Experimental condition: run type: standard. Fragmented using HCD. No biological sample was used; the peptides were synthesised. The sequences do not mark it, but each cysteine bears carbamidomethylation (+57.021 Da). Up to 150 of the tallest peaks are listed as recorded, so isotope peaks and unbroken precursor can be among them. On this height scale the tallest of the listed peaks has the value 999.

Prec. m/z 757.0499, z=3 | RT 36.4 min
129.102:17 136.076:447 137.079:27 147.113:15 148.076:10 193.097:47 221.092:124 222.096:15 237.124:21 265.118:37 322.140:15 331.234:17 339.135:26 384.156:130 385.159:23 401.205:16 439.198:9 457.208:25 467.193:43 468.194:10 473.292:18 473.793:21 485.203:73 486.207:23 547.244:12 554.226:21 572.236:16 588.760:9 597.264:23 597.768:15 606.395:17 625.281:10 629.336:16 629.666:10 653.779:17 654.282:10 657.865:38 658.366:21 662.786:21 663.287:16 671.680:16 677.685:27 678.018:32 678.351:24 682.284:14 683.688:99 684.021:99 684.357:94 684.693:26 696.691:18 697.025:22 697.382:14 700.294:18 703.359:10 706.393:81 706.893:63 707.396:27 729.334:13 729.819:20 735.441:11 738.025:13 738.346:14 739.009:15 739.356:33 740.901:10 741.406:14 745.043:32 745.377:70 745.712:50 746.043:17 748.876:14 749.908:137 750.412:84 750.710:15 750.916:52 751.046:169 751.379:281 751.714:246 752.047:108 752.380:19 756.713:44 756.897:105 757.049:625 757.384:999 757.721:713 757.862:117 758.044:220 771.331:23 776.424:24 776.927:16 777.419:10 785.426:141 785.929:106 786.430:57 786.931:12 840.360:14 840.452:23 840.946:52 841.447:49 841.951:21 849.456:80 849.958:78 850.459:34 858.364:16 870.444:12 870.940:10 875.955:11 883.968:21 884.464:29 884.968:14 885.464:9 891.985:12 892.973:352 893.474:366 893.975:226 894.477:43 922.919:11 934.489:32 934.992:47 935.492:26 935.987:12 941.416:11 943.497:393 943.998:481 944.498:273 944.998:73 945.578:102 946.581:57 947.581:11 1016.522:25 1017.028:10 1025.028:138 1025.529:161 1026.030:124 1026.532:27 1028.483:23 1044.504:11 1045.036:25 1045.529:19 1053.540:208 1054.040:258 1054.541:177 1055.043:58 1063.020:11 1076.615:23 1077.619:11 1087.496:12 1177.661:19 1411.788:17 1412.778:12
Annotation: p+++ M+1 (757.384), p+++ M+2 (757.721), p+++ (757.049), y17++ M+1 (943.998), imm Y (136.076), y17++ (943.497), y16++ M+1 (893.474), y16++ (892.973), p-NH3+++ (751.379), y17++ M+2 (944.498), y19++ M+1 (1054.040), p-NH3+++ M+1 (751.714), y16++ M+2 (893.975), y19++ (1053.540), y19++ M+2 (1054.541), p-H2O+++ (751.046), y18++ M+1 (1025.529), y14++ (785.426), y18++ (1025.028), y13++ (749.908), b3 (384.156), y18++ M+2 (1026.030), b2 (221.092), p-NH3+++ M+2 (752.047), y14++ M+1 (785.929), y8 (945.578), y18+++ M+1 (684.021), y18+++ (683.688), y18+++ M+2 (684.357), y13++ M+1 (750.412), y12++ (706.393), y15++ (849.456), y15++ M+1 (849.958), b4 (485.203), y17++ M+3 (944.998), y12++ M+1 (706.893), y19++ M+3 (1055.043), y14++ M+2 (786.430), y8 M+1 (946.581), y15-NH3++ (840.946), y13++ M+2 (750.916), y15-NH3++ M+1 (841.447), y17-H2O++ M+1 (934.992), a2 (193.097), b4-H2O (467.193), y16++ M+3 (894.477), y11++ (657.865), int. YT (265.118), y15++ M+2 (850.459), y17-H2O++ (934.489), y16-NH3++ (884.464), imm Y M+1 (137.079), y12++ M+2 (707.396), y18++ M+3 (1026.532), y18+++ M+3 (684.693), y17-H2O++ M+2 (935.492), a4 (457.208), y18-NH3++ (1016.522), y14-H2O++ (776.424), b7 (771.331), y9 (1076.615), b3 M+1 (385.159), b4 M+1 (486.207), y15-H2O++ (840.452), b11++ (597.264), int. YT-CO (237.124), y11++ M+1 (658.366), y8++ M+1 (473.793), b5-H2O (554.226), b12++ (662.786), y15-NH3++ M+2 (841.951), y16-H2O++ (883.968), y10 (1177.661), p-NH3+++ M+3 (752.380), b6 (700.294), y8++ (473.292), b12-H2O++ (653.779), y1-H2O (129.102), y3 (331.234), y12 (1411.788), y5 (606.395), y17+++ (629.336), b12++ M+1 (663.287), y14-H2O++ M+1 (776.927), b8 (858.364), b5 (572.236), b2 M+1 (222.096), y1 (147.113), int. GYT (322.140), b11++ M+1 (597.768), b8-H2O (840.360), y12-H2O++ (697.382), y13-H2O++ M+1 (741.406), y16-NH3++ M+1 (884.968), b6-H2O (682.284), y17-H2O++ M+3 (935.987), y14++ M+3 (786.931), y6 (735.441), y9 M+1 (1077.619), y8 M+2 (947.581), y17+++ M+1 (629.666), b12-H2O++ M+1 (654.282), y13-H2O++ (740.901), y18-NH3++ M+1 (1017.028), b4-H2O M+1 (468.194), y16-NH3++ M+2 (885.464)
Peptide call: YGYTSQASPHTMPLEFKALK
Match confidence: 99%
Chemical formula: C104H157N25O30S; Monoisotopic mass: 2268.1249 Da; Bond coverage: 16 of 19